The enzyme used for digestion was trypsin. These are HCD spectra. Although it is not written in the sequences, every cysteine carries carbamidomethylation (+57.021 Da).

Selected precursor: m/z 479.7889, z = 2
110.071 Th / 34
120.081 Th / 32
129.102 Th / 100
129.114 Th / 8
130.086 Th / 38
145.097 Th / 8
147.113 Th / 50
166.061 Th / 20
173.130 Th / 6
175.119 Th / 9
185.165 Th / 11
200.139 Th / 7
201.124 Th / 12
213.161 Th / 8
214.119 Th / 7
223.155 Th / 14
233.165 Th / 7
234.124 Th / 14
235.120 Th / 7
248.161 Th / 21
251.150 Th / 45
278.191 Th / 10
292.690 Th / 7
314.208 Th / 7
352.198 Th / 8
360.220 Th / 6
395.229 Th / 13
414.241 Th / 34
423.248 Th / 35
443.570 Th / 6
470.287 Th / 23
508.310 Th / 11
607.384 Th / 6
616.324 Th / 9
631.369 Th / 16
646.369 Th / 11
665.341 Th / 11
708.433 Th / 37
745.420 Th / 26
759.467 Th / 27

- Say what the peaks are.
  147.113 y1 +K | 248.161 y2 +T | 395.229 y3 +F | 508.310 y4 +L | 607.384 y5 +V | 708.433 y6 +T | 423.248 y7^2+ +H | 251.150 b2 +LH | 352.198 b3 +T | 129.102 y1-H2O | 130.086 y1-NH3 | 414.241 y7-H2O^2+ | 223.155 a2 | 173.130 TV-CO internal | 185.165 VL-CO internal | 201.124 TV internal | 213.161 VL internal | 314.208 TVL internal | 110.071 immonium H | 120.081 immonium F

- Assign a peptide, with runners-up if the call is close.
  #1 LHTVLFTK | secure, 99%